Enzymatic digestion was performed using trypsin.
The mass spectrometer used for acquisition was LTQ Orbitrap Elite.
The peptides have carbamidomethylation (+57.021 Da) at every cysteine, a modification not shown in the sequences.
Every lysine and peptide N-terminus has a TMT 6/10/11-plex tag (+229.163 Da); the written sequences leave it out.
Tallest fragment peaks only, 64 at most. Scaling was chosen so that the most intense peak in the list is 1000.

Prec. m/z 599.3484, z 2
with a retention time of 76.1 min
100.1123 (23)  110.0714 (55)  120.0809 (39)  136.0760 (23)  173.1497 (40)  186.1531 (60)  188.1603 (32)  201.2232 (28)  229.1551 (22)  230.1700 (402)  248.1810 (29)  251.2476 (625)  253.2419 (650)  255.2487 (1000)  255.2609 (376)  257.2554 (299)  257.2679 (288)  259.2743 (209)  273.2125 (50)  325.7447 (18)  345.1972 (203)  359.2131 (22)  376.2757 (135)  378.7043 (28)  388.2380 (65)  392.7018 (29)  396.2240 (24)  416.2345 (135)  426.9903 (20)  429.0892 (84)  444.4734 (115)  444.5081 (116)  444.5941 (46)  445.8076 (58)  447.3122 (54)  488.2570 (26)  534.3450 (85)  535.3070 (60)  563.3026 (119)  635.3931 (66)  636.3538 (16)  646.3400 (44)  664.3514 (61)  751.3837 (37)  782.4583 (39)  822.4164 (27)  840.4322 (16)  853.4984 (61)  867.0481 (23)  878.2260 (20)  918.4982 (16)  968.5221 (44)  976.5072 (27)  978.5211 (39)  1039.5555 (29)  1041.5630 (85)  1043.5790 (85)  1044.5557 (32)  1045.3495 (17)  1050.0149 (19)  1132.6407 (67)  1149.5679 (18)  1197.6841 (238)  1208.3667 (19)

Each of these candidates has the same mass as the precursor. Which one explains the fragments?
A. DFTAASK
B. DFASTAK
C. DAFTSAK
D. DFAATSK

Answer: C, DAFTSAK.

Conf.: 99%
Identified fragments:
230.1700 → intact tag
1197.6841 → prec
345.1972 → b1
376.2757 → y1
416.2345 → b2
563.3026 → b3
534.3450 → y3
635.3931 → y4
388.2380 → a2
664.3514 → b4
853.4984 → y6
535.3070 → a3
447.3122 → y2
646.3400 → b4-H2O
782.4583 → y5
120.0809 → imm. F
751.3837 → b5
822.4164 → b6
636.3538 → a4